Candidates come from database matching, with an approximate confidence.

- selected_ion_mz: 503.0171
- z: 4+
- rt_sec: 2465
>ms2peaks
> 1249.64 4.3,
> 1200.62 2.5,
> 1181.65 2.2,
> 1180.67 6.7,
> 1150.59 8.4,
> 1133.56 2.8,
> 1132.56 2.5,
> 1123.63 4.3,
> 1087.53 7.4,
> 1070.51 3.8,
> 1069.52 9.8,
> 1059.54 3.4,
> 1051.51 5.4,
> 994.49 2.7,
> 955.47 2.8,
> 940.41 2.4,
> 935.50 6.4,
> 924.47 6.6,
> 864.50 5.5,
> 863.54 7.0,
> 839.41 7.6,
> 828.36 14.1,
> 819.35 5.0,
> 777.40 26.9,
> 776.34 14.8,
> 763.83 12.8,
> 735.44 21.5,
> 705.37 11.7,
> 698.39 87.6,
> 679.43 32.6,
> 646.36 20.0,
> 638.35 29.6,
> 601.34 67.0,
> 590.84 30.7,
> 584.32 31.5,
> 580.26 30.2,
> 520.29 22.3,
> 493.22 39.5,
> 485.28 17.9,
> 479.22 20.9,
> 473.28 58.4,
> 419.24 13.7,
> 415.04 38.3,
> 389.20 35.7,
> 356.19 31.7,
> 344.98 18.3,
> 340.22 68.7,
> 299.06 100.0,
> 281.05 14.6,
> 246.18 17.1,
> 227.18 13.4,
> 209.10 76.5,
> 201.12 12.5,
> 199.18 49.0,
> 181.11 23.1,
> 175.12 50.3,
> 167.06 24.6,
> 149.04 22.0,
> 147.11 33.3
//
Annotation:
y1	175.12
a2	181.11
b2	209.10
b4	419.24
y4	473.28
b5	520.29
y5-NH3	584.32
y5	601.34
b10	1132.56
b10 iso1	1133.56
First choice: HAPLTPKEEEYLQAQVR
How sure: 90%
Chemical formula: C89H141N25O28 | Mass error: +0.7 ppm | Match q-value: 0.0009 | Precursor neutral mass: 2008.039 Da | Order not fixed by the main ion series: H1-A2, P3-L4, P6-E10, Y11-L12, A14-V16

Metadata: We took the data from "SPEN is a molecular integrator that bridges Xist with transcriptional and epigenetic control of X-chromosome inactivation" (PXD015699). The sample analysed here came from Mus musculus. Conditions of this sample: material: nuclear extract; extract: GFP-trap immunoprecipitate. Protein cleavage by trypsin. Mass spectrometer Q Exactive HF-X, fragmentation HCD.